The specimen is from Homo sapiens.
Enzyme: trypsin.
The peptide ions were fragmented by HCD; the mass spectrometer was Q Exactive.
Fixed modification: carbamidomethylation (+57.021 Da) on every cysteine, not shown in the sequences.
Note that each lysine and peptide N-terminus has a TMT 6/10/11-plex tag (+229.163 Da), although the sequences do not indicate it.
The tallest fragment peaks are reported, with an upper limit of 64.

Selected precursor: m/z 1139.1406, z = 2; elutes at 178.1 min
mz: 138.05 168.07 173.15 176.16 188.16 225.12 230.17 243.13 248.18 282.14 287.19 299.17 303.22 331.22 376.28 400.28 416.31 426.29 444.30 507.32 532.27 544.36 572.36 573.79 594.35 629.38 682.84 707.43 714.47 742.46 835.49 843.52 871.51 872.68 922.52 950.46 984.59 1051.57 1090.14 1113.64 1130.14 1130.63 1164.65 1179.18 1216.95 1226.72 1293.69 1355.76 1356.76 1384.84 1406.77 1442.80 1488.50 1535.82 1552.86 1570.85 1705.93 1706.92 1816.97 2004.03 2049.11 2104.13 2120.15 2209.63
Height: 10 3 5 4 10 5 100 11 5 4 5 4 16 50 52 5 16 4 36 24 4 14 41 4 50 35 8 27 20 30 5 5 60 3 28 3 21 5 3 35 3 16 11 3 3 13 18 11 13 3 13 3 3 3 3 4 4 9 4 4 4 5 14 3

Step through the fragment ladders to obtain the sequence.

With a charge of 2+, the precursor at m/z 1139.1406 amounts to 2276.267 Da as a neutral molecule.

Reading from the C-terminal end, the y series starts at water plus a proton (19.018):
y1 376.28: +357.26 = K(+229.16)
y2 507.32: +131.04 = M
y3 594.35: +87.03 = S
y4 707.43: +113.08 = L/I
y5 835.49: +128.06 = Q
y6 922.52: +87.03 = S
y7 1051.57: +129.05 = tentatively E
y8 1164.65: +113.08 = L/I
y9 1293.69: +129.04 = E
y10 1406.77: +113.08 = L/I
y11 1535.82: +129.05 = E
y13 1705.93: +170.11 = a mass that would fit A + V, or G + L/I
Gap from the last y ion to MH+: 571.34 = a mass that would fit R + W, after taking off the terminal +229.16

Take a proton (1.007) as the start and read the b series from the N-terminus:
b1 331.22: +330.21 = T with the terminal +229.16
b2 444.30: +113.08 = L/I
b3 572.36: +128.06 = Q
b4 629.38: +57.02 = G
b5 742.46: +113.08 = L/I
b6 871.51: +129.05 = E
b7 984.59: +113.08 = L/I
b8 1113.64: +129.05 = E
b9 1226.72: +113.08 = L/I
b10 1355.76: +129.04 = tentatively E
b11 1442.80: +87.04 = S
b12 1570.85: +128.05 = Q

Putting the steps together: TLQGLELEL[gap 129.04]SQLSMK. This is not a full sequence. Any L could be I.

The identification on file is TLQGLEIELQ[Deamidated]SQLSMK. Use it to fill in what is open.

129.04 = Q[Deamidated] (calculated 129.043)
The peptide's calculated mass is 2276.270 Da.

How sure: 90%
Other possibilities: TIQGLEIELQ[Deamidated]SQLSMK (10%)
Identified fragments for the first candidate:
| m/z | ion |
|---|---|
| 376.28 | y1 |
| 507.32 | y2 |
| 594.35 | y3 |
| 707.43 | y4 |
| 835.49 | y5 |
| 922.52 | y6 |
| 1051.57 | y7 |
| 1164.65 | y8 |
| 1293.69 | y9 |
| 1406.77 | y10 |
| 1535.82 | y11 |
| 1705.93 | y13 |
| 331.22 | b1 |
| 444.30 | b2 |
| 572.36 | b3 |
| 629.38 | b4 |
| 742.46 | b5 |
| 871.51 | b6 |
| 984.59 | b7 |
| 1113.64 | b8 |
| 1226.72 | b9 |
| 1355.76 | b10 |
| 1442.80 | b11 |
| 1570.85 | b12 |
| 426.29 | b2-H2O |
| 303.22 | a1 |
| 416.31 | a2 |
| 544.36 | a3 |
| 714.47 | a5 |
| 843.52 | a6 |
| 1130.14 | p-H2O++ |
| 1130.63 | p-NH3++ |
| 225.12 | int. LE-H2O |
| 243.13 | int. LE |
| 299.17 | int. LQG |
| 230.17 | intact tag |
| 1356.76 | b10 isotope |